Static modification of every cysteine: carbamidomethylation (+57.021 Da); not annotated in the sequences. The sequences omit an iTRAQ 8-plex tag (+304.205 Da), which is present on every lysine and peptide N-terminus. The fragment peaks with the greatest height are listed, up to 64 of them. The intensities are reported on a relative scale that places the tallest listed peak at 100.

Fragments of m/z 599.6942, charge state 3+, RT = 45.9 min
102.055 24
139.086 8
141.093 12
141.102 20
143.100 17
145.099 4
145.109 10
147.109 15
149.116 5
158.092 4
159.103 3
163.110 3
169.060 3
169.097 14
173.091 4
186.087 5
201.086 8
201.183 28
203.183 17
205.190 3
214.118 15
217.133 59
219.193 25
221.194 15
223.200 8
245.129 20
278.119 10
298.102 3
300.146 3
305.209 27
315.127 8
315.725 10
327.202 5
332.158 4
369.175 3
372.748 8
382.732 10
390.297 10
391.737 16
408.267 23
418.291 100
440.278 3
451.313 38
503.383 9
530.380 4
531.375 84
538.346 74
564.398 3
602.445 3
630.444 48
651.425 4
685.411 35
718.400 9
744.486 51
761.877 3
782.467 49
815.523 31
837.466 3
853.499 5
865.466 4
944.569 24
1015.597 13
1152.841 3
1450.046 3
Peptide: ILVNAEAPFSK
Certainty: 99%
Modified residues: only the fixed ones
Molecular formula: C69[13C]14H137N19[15N]2O22
Bonds covered: 10 of 10
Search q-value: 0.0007
Precursor neutral mass: 1796.061 Da
Ion assignments:
102.055 24 imm. E
139.086 8 ?
141.093 12 ?
141.102 20 int AP-28
143.100 17 ?
145.099 4 ?
145.109 10 ?
147.109 15 ?
149.116 5 ?
158.092 4 int NA-28
159.103 3 ?
163.110 3 ?
169.060 3 ?
169.097 14 int AP
173.091 4 int AE-28
186.087 5 int NA
201.086 8 int AE
201.183 28 ?
203.183 17 ?
205.190 3 ?
214.118 15 int VN
217.133 59 int PF-28
219.193 25 ?
221.194 15 ?
223.200 8 ?
245.129 20 int PF
278.119 10 ?
298.102 3 ?
300.146 3 ?
305.209 27 tag ion
315.127 8 int NAE
315.725 10 ?
327.202 5 int LVN
332.158 4 int PFS
369.175 3 int AEAP
372.748 8 ?
382.732 10 y4-18(2+)
390.297 10 a1
391.737 16 y4(2+)
408.267 23 ?
418.291 100 b1
440.278 3 ?
451.313 38 y1
503.383 9 a2
530.380 4 ?
531.375 84 b2
538.346 74 y2
564.398 3 ?
602.445 3 a3
630.444 48 b3
651.425 4 ?
685.411 35 y3
718.400 9 ?
744.486 51 b4
761.877 3 ?
782.467 49 y4
815.523 31 b5
837.466 3 ?
853.499 5 y5
865.466 4 ?
944.569 24 b6
1015.597 13 b7
1152.841 3 ?
1450.046 3 ?

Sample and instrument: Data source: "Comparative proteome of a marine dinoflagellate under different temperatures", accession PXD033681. Species: Prorocentrum donghaiense. Sample details: material: cells; medium: K medium in filtered seawater (30 psu); itraq mix: 19, 22, 25 and 28 °C, two biological replicates each. Digestion was done with trypsin. Fragment spectra were generated by HCD and measured on Q Exactive.